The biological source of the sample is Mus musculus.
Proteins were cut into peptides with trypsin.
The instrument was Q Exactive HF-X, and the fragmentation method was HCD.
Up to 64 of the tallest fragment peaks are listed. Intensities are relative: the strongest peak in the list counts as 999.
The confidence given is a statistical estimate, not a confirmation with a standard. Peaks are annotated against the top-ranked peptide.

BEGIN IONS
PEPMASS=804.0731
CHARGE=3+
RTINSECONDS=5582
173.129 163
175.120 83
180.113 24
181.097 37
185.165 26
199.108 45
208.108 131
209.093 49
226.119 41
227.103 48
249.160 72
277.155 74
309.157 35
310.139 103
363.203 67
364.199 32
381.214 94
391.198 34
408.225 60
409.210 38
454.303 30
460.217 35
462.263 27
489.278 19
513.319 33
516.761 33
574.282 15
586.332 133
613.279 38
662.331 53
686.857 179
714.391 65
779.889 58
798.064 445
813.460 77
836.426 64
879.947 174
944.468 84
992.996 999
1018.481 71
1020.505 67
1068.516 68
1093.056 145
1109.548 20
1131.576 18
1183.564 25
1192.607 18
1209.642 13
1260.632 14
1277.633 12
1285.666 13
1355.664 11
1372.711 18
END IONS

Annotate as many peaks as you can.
{"y1 +R": 175.120, "y3 +MR": 462.263, "y10": 1209.642, "y11 +Y": 1372.711, "y11++": 686.857, "y13++ +AD": 779.889, "y14++ +L": 836.426, "y15++ +S": 879.947, "y16++ +E": 944.468, "y17++ +P": 992.996, "y19++ +TV": 1093.056, "b2 +QP": 226.119, "y4-NH3": 574.282, "y10-NH3": 1192.607, "b2-H2O": 208.108, "b2-NH3": 209.093, "b3-H2O": 309.157, "b3-NH3": 310.139, "b4-H2O": 408.225, "b4-NH3": 409.210, "b10-H2O": 1020.505, "b11-H2O": 1183.564, "b20-H2O++": 1109.548, "int. PT-H2O": 181.097, "int. PT": 199.108, "int. PE": 227.103, "int. YI-CO": 249.160, "int. YI": 277.155}

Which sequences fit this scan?
* QPTVPESLADYITAAYVEMRR (near certain, 99%)

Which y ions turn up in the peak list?
y1, y3, y10, y11, y13, y14, y15, y16, y17 and y19.

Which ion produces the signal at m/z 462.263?
The ion y3 gives the peak at m/z 462.263; it corresponds to the last 3 residues (MRR), charge 1+.

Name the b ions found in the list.
b2.

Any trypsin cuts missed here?
1: after R20.